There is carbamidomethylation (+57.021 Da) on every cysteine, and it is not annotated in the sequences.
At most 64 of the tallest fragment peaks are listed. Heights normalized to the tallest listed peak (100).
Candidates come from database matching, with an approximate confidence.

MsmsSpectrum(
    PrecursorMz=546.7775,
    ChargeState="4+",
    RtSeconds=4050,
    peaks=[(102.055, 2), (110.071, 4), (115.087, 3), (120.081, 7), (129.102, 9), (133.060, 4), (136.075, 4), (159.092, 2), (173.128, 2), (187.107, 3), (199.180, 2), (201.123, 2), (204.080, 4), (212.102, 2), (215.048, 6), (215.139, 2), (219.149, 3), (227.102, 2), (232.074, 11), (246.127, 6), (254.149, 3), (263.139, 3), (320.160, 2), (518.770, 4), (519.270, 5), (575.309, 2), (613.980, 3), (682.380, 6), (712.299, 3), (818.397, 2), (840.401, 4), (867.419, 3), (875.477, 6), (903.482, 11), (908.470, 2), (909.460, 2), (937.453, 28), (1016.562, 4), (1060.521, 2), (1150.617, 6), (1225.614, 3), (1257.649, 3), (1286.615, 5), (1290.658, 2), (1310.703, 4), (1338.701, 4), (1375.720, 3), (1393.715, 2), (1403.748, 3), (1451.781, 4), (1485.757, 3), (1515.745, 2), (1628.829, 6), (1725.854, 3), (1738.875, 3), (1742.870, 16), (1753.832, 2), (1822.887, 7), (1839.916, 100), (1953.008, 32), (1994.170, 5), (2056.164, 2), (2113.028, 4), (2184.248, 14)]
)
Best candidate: ACLPNLERVGHPKERCFT
Confidence: 99%
PTMs: only the fixed ones; Calculated mass: 2183.0728 Da; Share of listed intensity explained: 60%; Bond coverage: 8 of 17; Observed mass: 2183.081 Da; Residues the ladder does not order: E7-H11, K13-T18
Ion assignments: 1839.916 -> y15; 1953.008 -> y16; 937.453 -> y7; 1742.870 -> y14; 232.074 -> b2; 120.081 -> imm(F); 1822.887 -> y15-17; 1628.829 -> y13; 519.270 -> b9-17^2+ M+1; 518.770 -> b9-17^2+; 110.071 -> imm(H); 2113.028 -> y17; 840.401 -> y6; 204.080 -> a2; 613.980 -> y15^3+; 1725.854 -> y14-17; 1515.745 -> y12; 212.102 -> internal-PN; 818.397 -> internal-PKERCF; 102.055 -> y1-18

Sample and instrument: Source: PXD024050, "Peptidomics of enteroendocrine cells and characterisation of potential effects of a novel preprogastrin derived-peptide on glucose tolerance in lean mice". Sample from Mus musculus. No protease step here; the peptides were measured undigested. The spectra were recorded on Q Exactive.